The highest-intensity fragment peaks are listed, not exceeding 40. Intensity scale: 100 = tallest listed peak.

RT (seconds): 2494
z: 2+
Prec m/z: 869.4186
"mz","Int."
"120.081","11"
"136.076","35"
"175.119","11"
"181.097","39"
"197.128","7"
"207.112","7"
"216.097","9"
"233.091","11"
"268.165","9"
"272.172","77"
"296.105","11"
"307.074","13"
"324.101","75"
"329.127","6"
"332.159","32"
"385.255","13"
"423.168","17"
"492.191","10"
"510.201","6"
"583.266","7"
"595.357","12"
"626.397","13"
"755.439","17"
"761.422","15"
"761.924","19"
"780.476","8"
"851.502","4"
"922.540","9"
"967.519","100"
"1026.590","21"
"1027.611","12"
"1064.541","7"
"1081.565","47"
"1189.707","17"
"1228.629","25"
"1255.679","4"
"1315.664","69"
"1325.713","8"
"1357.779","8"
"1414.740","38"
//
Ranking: {"YC[Carbamidomethyl]VSFNPDEQLIPR": "confident, 99%"}
Elemental formula: C77H116N20O24S
Calculated monoisotopic mass: 1736.8192 Da
Mass error: +2.0 ppm
Explained intensity: 68%
From protein: Phosphoribosylformylglycinamidine synthase (NEZAVI_LOCUS4577, A0A9P0E857)
Protein positions: 1040-1053
Observed mass: 1736.823 Da
Order not fixed by the main ion series: Y1-C2, P7-D8, Q10-L11
Peak labels: 175.12 is y1 | 272.17 is y2 | 385.26 is y3 | 626.40 is y5 | 755.44 is y6 | 967.52 is y8 | 1081.57 is y9 | 1228.63 is y10 | 1315.66 is y11 | 1414.74 is y12 | 324.10 is b2 | 423.17 is b3 | 510.20 is b4 | 1064.54 is y9-NH3 | 492.19 is b4-H2O | 296.11 is a2 | 120.08 is immonium F | 136.08 is immonium Y

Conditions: organism=Nezara viridula. Recorded for this sample: material: salivary glands; sex and stage: mature female; extract: soluble protein extract, trypsin digest. The protease used was trypsin. Analysis was carried out on Q Exactive Plus.